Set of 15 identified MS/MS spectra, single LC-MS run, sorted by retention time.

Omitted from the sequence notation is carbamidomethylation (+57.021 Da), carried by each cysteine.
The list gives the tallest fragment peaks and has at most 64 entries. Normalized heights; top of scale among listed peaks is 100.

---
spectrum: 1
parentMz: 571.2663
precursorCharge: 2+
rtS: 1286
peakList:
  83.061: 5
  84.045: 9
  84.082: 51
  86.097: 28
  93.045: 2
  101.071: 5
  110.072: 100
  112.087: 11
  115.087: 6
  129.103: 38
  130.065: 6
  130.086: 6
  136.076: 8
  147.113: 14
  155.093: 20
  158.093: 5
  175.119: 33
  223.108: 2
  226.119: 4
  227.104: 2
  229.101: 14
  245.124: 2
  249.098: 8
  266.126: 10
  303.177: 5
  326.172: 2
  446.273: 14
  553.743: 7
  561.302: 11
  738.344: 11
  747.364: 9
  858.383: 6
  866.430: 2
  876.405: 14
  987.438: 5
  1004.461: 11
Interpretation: HQEADDALSR [0.99]
Theoretical neutral mass: 1140.5160 Da
Identified fragments: 84.045 E-H2O immonium, 86.097 L/I immonium, 101.071 Q immonium, 110.072 H immonium, 112.087 R-NH3 immonium, 158.093 y(1)-NH3, 175.119 y(1), 245.124 y(2)-NH3, 249.098 b(2)-NH3, 266.126 b(2), 446.273 y(4), 561.302 y(5), 747.364 y(7), 876.405 y(8), 987.438 y(9)-NH3, 1004.461 y(9)

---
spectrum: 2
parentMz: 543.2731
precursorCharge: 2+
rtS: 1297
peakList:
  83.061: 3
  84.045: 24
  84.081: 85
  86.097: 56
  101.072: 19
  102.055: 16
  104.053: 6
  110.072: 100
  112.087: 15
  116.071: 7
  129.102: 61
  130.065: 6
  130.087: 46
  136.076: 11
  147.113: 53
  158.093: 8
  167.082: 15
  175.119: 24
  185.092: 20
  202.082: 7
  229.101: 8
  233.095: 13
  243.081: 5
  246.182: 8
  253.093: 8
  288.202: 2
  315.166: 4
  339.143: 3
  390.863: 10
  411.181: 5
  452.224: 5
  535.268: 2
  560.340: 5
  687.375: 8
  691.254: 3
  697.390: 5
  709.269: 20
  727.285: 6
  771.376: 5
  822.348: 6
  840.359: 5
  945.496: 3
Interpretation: EMQHSNIVK [0.99]
Theoretical neutral mass: 1084.5335 Da
Identified fragments: 84.045 E-H2O immonium, 84.081 K-NH3 immonium, 86.097 L/I immonium, 101.072 Q immonium, 102.055 a(1), 104.053 M immonium, 110.072 H immonium, 129.102 y(1)-H2O, 130.087 y(1)-NH3, 147.113 y(1), 202.082 internal-SN, 233.095 a(2), 243.081 b(2)-H2O, 246.182 y(2), 315.166 internal-SNI, 339.143 internal-HSN, 452.224 internal-HSNI, 560.340 y(5), 697.390 y(6), 709.269 b(6)-H2O, 727.285 b(6), 822.348 b(7)-H2O, 840.359 b(7)

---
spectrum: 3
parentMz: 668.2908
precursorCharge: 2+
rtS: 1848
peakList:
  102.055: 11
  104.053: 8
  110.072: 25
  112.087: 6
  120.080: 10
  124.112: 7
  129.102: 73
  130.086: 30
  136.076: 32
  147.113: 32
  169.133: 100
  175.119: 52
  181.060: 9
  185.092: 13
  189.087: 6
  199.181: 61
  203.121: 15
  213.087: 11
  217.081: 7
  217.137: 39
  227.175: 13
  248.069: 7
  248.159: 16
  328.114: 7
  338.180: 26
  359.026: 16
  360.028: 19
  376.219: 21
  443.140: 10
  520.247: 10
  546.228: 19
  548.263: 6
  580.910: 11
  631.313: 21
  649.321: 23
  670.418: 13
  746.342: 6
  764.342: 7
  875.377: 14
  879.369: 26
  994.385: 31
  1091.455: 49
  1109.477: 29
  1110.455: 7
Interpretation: LMPDDDTGDGATK [0.99]
Theoretical neutral mass: 1334.5660 Da
Identified fragments: 104.053 M immonium, 129.102 y(1)-H2O, 130.086 y(1)-NH3, 147.113 y(1), 217.137 a(2), 248.159 y(2), 328.114 internal-PDD, 376.219 y(4), 443.140 internal-PDDD, 546.228 y(11)++, 548.263 y(6), 631.313 y(7)-H2O, 649.321 y(7), 746.342 y(8)-H2O, 764.342 y(8), 879.369 y(9), 994.385 y(10), 1091.455 y(11)

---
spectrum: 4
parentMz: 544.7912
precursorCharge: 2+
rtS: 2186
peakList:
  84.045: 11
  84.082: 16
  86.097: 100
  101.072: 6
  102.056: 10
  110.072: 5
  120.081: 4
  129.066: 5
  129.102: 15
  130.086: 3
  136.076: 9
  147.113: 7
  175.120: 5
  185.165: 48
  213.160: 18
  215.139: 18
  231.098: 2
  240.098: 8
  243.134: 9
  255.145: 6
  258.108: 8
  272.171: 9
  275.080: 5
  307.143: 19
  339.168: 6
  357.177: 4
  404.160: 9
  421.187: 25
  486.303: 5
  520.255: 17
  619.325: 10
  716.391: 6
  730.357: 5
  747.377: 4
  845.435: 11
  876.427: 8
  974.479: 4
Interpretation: VLEQVVNCK [0.99]
Theoretical neutral mass: 1087.5696 Da
Identified fragments: 84.045 E-H2O immonium, 84.082 K-NH3 immonium, 86.097 L/I immonium, 101.072 Q immonium, 102.056 E immonium, 129.102 y(1)-H2O, 130.086 y(1)-NH3, 147.113 y(1), 185.165 a(2), 213.160 b(2), 215.139 internal-LE-CO, 240.098 internal-EQ-H2O, 243.134 internal-LE, 258.108 internal-EQ, 275.080 internal-NC, 307.143 y(2), 339.168 internal-EQV-H2O, 357.177 internal-EQV, 404.160 y(3)-NH3, 421.187 y(3), 520.255 y(4), 619.325 y(5), 730.357 y(6)-NH3, 747.377 y(6), 876.427 y(7)

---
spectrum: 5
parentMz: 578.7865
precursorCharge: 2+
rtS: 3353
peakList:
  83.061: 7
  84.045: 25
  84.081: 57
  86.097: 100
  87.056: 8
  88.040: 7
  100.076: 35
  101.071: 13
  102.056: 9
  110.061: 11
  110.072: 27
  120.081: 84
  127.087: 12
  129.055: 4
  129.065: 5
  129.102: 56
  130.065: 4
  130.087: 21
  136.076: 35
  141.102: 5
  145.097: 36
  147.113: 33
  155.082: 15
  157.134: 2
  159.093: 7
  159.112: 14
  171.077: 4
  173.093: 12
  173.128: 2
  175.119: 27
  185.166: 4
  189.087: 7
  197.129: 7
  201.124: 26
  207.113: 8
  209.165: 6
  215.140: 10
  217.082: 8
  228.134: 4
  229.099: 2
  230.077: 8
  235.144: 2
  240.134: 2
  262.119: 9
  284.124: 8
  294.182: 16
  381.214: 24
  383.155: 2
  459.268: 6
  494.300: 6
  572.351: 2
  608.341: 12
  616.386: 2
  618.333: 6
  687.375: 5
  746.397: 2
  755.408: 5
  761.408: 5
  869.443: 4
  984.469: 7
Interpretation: ATDNFNLSFK [0.99]
Theoretical neutral mass: 1155.5560 Da
Identified fragments: 84.081 K-NH3 immonium, 86.097 L/I immonium, 87.056 N immonium, 88.040 D immonium, 120.081 F immonium, 129.102 y(1)-H2O, 130.087 y(1)-NH3, 145.097 a(2), 147.113 y(1), 155.082 b(2)-H2O, 173.093 b(2), 173.128 internal-LS-CO, 189.087 internal-TD-CO, 201.124 internal-LS, 217.082 internal-TD, 228.134 internal-NL, 230.077 internal-DN, 262.119 internal-NF, 294.182 y(2), 381.214 y(3), 494.300 y(4), 608.341 y(5), 755.408 y(6), 869.443 y(7), 984.469 y(8)

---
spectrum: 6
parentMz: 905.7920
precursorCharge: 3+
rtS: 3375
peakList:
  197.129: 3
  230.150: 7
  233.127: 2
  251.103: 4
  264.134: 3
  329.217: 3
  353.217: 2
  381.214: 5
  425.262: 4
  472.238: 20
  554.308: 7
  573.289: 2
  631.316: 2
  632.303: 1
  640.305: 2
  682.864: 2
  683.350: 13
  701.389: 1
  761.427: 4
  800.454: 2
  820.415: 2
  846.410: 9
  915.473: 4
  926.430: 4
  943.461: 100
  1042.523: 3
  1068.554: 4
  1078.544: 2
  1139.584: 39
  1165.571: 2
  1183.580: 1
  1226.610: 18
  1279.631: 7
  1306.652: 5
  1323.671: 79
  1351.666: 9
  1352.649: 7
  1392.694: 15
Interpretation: TKVDEKVDYSNLPSPVPYEELHR [0.99]
Theoretical neutral mass: 2714.3552 Da
Identified fragments: 197.129 internal-PV, 230.150 b(2), 251.103 internal-YS, 329.217 b(3), 381.214 internal-PSPV, 425.262 y(3), 472.238 y(7)++, 554.308 y(4), 573.289 b(5), 631.316 b(11)-H2O++, 640.305 b(11)++, 683.350 y(5), 701.389 b(6), 800.454 b(7), 846.410 y(6), 915.473 b(8), 926.430 y(7)-NH3, 943.461 y(7), 1042.523 y(8), 1078.544 b(9), 1139.584 y(9), 1165.571 b(10), 1226.610 y(10), 1279.631 b(11), 1306.652 y(11)-NH3, 1323.671 y(11), 1392.694 b(12)
Likely co-fragmented peptide: LAEM(+15.99)PADSGYPAYLAAR (2+, m/z 906.44): 761.427 y(7), 1068.554 y(10), 1183.580 y(11), 1351.666 y(13)

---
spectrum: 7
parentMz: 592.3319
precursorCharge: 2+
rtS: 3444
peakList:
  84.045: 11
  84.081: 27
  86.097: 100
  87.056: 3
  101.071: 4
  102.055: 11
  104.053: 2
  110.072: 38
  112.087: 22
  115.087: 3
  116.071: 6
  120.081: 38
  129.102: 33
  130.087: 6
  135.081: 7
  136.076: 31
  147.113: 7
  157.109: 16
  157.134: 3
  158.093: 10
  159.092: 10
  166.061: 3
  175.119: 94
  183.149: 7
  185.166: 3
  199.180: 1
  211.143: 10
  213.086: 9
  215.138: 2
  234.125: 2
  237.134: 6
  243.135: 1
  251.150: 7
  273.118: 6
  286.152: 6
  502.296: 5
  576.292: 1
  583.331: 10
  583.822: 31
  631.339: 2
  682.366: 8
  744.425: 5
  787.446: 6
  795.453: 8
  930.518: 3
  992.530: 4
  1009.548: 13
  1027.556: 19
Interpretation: RPWLELVDR [0.99]
Theoretical neutral mass: 1182.6509 Da
Identified fragments: 84.045 E-H2O immonium, 86.097 L/I immonium, 102.055 E immonium, 112.087 R-NH3 immonium, 157.109 y(1)-H2O, 158.093 y(1)-NH3, 159.092 W immonium, 175.119 y(1), 215.138 internal-LE-CO, 237.134 b(2)-NH3, 243.135 internal-LE, 273.118 y(2)-NH3, 502.296 y(4), 583.331 parent-H2O++, 583.822 parent-NH3++, 631.339 y(5), 682.366 b(5), 744.425 y(6), 795.453 b(6), 992.530 b(8)-NH3, 1009.548 b(8), 1027.556 y(8)

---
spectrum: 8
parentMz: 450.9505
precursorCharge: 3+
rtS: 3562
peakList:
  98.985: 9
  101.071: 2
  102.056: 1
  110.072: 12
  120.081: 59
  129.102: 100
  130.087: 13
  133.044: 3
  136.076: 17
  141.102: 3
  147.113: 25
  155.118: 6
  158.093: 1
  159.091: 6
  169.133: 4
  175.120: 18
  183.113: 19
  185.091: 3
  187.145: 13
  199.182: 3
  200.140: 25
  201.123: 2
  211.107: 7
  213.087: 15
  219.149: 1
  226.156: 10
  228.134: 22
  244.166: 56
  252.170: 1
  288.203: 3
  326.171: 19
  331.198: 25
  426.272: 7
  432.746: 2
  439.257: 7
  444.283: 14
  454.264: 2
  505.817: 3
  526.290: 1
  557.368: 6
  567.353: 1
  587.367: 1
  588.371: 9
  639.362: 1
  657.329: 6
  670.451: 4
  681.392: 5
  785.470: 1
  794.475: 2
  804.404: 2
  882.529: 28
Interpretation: LNIKPDIILSPK [0.99]
Theoretical neutral mass: 1349.8282 Da
Identified fragments: 129.102 y(1)-H2O, 130.087 y(1)-NH3, 147.113 y(1), 183.113 internal-LS-H2O, 185.091 internal-SP, 200.140 a(2), 201.123 internal-LS, 211.107 b(2)-NH3, 213.087 internal-PD, 226.156 b(4)-H2O++, 228.134 b(2), 244.166 y(2), 326.171 internal-PDI, 331.198 y(3), 426.272 y(4)-H2O, 439.257 internal-PDII, 444.283 y(4), 454.264 internal-IKPD, 505.817 y(9)++, 557.368 y(5), 670.451 y(6), 681.392 b(6), 785.470 y(7), 794.475 b(7), 882.529 y(8)

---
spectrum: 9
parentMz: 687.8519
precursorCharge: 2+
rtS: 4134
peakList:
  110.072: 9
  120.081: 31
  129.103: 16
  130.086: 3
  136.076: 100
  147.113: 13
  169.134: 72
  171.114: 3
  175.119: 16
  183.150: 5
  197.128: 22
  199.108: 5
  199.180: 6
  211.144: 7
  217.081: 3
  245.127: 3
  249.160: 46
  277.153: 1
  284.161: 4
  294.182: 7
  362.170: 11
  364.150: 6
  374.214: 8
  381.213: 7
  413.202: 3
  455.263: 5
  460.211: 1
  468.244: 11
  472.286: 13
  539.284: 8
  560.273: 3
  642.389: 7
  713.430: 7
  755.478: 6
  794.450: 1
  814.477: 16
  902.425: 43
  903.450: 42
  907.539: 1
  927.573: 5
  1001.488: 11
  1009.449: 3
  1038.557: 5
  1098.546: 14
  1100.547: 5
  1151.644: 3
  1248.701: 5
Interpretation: YIPVSEFASSFK [0.99]
Theoretical neutral mass: 1373.6867 Da
Identified fragments: 120.081 F immonium, 129.103 y(1)-H2O, 130.086 y(1)-NH3, 136.076 Y immonium, 147.113 y(1), 169.134 internal-PV-CO, 183.150 internal-IP-CO, 197.128 internal-PV, 211.144 internal-IP, 217.081 internal-SE, 249.160 a(2), 277.153 b(2), 284.161 internal-PVS, 294.182 y(2), 364.150 internal-SEF, 374.214 b(3), 381.213 y(3), 413.202 internal-PVSE, 455.263 b(4)-H2O, 468.244 y(4), 539.284 y(5), 560.273 internal-PVSEF, 902.425 y(8), 1001.488 y(9), 1098.546 y(10)

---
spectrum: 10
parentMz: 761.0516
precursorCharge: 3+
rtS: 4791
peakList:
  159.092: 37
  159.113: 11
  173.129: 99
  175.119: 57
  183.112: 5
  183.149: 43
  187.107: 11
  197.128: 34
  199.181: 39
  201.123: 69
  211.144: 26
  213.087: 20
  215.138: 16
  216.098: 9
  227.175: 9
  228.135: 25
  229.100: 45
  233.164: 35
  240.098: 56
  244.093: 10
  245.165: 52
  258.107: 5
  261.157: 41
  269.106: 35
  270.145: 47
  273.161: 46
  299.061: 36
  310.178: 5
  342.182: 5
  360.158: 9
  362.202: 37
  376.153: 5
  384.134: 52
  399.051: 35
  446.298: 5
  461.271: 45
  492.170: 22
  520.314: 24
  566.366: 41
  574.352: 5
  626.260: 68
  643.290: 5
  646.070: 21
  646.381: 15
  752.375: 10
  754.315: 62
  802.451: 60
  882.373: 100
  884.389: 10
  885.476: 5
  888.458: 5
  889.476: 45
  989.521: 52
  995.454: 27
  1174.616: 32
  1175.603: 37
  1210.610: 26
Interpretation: SISVFDNDIGSGSISPMIVTGGK [0.90]
Theoretical neutral mass: 2280.1308 Da
Identified fragments: 173.129 a(2), 183.112 b(2)-H2O, 187.107 y(2)-NH3, 201.123 b(2), 216.098 internal-TGG, 261.157 y(3), 270.145 b(3)-H2O, 342.182 internal-PMI, 362.202 y(4), 461.271 y(5), 492.170 internal-FDND, 574.352 y(6), 802.451 y(8), 889.476 y(9)

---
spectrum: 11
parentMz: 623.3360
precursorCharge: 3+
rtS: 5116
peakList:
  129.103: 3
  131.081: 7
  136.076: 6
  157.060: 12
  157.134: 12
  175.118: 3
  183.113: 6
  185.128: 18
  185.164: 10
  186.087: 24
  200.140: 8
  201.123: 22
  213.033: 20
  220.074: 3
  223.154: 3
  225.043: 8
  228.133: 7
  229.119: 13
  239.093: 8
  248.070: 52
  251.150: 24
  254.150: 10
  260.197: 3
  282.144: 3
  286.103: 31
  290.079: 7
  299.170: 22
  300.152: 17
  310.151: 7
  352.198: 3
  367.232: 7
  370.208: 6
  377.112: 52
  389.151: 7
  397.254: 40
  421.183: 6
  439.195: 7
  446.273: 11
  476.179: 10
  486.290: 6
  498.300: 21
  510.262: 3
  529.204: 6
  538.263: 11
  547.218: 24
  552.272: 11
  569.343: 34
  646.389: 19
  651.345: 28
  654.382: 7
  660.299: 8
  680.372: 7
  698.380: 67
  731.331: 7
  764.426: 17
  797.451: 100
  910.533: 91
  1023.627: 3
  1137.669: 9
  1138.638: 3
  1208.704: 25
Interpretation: SCEVAIANILVEATHLK [0.99]
Theoretical neutral mass: 1866.9873 Da
Identified fragments: 129.103 y(1)-H2O, 157.134 internal-AI-CO, 185.128 internal-AI, 186.087 internal-AN, 200.140 internal-NI-CO, 201.123 internal-EV-CO, 220.074 a(2), 223.154 internal-HL-CO, 228.133 internal-NI, 229.119 internal-EV, 248.070 b(2), 251.150 internal-HL, 260.197 y(2), 290.079 internal-CE, 299.170 internal-IAN, 310.151 internal-ATH, 352.198 internal-THL, 370.208 internal-AIAN, 377.112 b(3), 389.151 internal-CEV, 397.254 y(3), 439.195 internal-EATH, 476.179 b(4), 498.300 y(4), 529.204 b(5)-H2O, 547.218 b(5), 569.343 y(5), 660.299 b(6), 680.372 y(6)-H2O, 698.380 y(6), 731.331 b(7), 797.451 y(7), 910.533 y(8), 1023.627 y(9), 1137.669 y(10), 1208.704 y(11)

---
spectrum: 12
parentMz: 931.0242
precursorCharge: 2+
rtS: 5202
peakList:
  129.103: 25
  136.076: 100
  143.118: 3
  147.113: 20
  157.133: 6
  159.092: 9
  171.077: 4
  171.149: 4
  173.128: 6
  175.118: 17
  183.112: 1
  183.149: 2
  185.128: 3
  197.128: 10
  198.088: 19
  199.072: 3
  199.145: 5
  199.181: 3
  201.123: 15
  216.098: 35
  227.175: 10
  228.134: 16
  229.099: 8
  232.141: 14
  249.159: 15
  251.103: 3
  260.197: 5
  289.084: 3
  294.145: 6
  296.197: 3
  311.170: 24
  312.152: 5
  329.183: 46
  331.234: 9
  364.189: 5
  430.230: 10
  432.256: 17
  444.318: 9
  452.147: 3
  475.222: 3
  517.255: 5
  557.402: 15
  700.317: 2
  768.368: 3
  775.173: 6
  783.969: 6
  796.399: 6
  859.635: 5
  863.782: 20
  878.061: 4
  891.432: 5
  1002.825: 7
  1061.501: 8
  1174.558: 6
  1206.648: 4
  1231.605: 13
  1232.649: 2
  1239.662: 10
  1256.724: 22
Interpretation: QSLYLGNAETNILLALK [0.99]
Theoretical neutral mass: 1860.0357 Da
Identified fragments: 129.103 y(1)-H2O, 136.076 Y immonium, 147.113 y(1), 157.133 internal-LA-CO, 173.128 internal-SL-CO, 183.112 internal-SL-H2O, 185.128 internal-LA, 198.088 b(2)-H2O, 199.072 b(2)-NH3, 199.181 internal-IL-CO, 201.123 internal-SL, 216.098 b(2), 227.175 internal-IL, 228.134 internal-NI, 260.197 y(2), 311.170 b(3)-H2O, 312.152 b(3)-NH3, 329.183 b(3), 331.234 y(3), 364.189 internal-SLY, 444.318 y(4), 475.222 b(4)-NH3, 557.402 y(5), 1256.724 y(12)

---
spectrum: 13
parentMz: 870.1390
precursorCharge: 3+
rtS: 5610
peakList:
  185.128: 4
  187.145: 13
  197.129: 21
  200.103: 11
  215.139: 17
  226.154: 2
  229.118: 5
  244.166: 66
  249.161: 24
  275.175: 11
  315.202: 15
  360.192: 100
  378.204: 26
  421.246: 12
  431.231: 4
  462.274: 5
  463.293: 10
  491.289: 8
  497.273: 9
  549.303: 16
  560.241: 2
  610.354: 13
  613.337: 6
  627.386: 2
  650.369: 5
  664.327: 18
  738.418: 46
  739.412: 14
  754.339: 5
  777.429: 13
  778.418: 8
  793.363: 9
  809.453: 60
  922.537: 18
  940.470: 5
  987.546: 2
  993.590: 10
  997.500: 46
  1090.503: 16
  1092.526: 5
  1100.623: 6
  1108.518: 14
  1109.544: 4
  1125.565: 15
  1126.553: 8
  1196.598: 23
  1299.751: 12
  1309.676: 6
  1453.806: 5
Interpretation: LTYIPVKGDLQALAQGYIDSFAPK [0.99]
Theoretical neutral mass: 2607.3948 Da
Source protein: Delta(24)-sterol reductase (DIM, Q39085)
Identified fragments: 185.128 internal-AL, 187.145 a(2), 197.129 b(2)-H2O, 200.103 internal-QA, 215.139 b(2), 226.154 y(2)-H2O, 229.118 internal-DL, 244.166 y(2), 315.202 y(3), 360.192 b(3)-H2O, 378.204 b(3), 462.274 y(4), 463.293 a(4), 491.289 b(4), 497.273 internal-PVKGD, 549.303 y(5), 610.354 internal-PVKGDL, 650.369 b(12)++, 664.327 y(6), 777.429 y(7), 940.470 y(8), 987.546 b(9), 997.500 y(9), 1100.623 b(10), 1108.518 y(10)-NH3, 1125.565 y(10), 1196.598 y(11), 1299.751 b(12), 1309.676 y(12)

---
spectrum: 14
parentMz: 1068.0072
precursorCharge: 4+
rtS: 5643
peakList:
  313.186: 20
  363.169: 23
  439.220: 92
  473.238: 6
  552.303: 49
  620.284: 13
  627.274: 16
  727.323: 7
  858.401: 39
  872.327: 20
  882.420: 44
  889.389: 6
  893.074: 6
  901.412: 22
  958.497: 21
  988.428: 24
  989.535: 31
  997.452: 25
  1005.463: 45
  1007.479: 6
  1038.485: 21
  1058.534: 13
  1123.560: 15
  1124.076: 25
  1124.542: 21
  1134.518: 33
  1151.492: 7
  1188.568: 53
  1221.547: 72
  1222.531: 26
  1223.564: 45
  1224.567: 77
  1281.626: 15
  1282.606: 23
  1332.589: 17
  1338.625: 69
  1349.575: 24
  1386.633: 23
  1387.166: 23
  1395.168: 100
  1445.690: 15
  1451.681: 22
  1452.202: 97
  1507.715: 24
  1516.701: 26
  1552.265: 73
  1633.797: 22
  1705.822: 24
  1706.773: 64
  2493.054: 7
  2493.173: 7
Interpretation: VTGNTGDVNFYAQLIDDAEGLEKIENLQSHDNSEIYEK [0.90]
Theoretical neutral mass: 4268.0033 Da
Identified fragments: 313.186 internal-AQL, 363.169 internal-YAQ, 439.220 y(3), 473.238 b(5), 552.303 y(4), 627.274 b(7)-H2O, 727.323 b(8)-NH3, 858.401 b(9), 882.420 y(7), 901.412 y(15)-NH3++, 988.428 b(10)-NH3, 997.452 y(8), 1005.463 b(10), 1038.485 y(17)++, 1123.560 y(19)++, 1134.518 y(9), 1151.492 b(11)-NH3, 1221.547 y(10), 1222.531 b(12)-NH3, 1282.606 b(24)++, 1332.589 y(11)-NH3, 1338.625 y(23)++, 1349.575 y(11), 1386.633 y(24)-NH3++, 1395.168 y(24)++, 1451.681 y(25)++, 1452.202 b(27)-NH3++

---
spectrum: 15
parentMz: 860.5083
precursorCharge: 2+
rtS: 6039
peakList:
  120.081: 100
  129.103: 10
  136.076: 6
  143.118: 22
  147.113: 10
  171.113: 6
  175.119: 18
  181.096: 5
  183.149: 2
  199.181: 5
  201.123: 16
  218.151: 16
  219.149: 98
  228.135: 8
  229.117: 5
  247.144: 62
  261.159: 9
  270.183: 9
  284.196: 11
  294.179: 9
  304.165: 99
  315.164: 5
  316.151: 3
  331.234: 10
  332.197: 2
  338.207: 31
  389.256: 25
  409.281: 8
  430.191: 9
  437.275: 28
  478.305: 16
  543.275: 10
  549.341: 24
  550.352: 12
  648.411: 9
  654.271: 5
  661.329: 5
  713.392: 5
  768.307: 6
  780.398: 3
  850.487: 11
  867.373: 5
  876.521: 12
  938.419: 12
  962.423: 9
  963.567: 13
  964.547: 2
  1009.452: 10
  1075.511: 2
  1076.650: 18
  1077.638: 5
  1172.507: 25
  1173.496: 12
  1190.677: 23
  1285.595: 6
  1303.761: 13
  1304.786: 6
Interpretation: FVGILNSLDIVAFLAK [0.99]
Theoretical neutral mass: 1718.9971 Da
Identified fragments: 120.081 F immonium, 129.103 y(1)-H2O, 143.118 internal-GI-CO, 147.113 y(1), 171.113 internal-GI, 201.123 y(2)-NH3, 218.151 y(2), 219.149 a(2), 228.135 internal-LN, 229.117 internal-LD, 247.144 b(2), 261.159 internal-FL, 270.183 internal-VGI, 284.196 internal-GIL, 304.165 b(3), 315.164 internal-LNS, 316.151 internal-SLD, 331.234 y(3), 332.197 internal-AFL, 430.191 internal-NSLD, 478.305 y(4), 549.341 y(5), 648.411 y(6), 713.392 b(7)-H2O, 876.521 y(8), 1076.650 y(10), 1190.677 y(11), 1303.761 y(12)

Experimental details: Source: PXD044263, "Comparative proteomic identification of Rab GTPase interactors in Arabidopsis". Material from Arabidopsis thaliana was analysed. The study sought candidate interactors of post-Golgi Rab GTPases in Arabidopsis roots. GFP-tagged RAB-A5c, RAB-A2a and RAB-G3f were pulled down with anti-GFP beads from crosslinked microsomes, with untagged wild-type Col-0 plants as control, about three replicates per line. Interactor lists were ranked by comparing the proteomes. The sample was digested using trypsin. The data come from Q Exactive.